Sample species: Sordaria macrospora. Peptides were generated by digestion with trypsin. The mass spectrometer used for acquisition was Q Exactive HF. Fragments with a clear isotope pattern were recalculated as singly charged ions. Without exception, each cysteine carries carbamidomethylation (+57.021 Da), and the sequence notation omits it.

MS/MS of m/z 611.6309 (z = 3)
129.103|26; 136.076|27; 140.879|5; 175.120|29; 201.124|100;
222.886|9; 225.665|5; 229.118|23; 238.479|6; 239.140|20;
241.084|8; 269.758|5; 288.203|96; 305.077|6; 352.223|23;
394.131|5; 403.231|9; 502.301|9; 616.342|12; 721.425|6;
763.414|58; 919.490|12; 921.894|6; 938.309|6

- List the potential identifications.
  DIEEQNGGAGVFNVDLR [near certain, 99%]

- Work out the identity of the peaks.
  175.120 = y1+; 201.124 = a2+; 229.118 = b2+; 288.203 = y2+; 403.231 = y3+; 502.301 = y4+; 616.342 = y5+; 763.414 = y6+; 919.490 = y8+

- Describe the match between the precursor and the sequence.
  The m/z should be 611.6306 in theory, so the error is +0.4 ppm.

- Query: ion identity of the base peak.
  Ion a2+ is the peak at m/z 201.124: the first 2 residues (DI), charge 1+, minus CO.

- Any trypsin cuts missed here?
  No, none.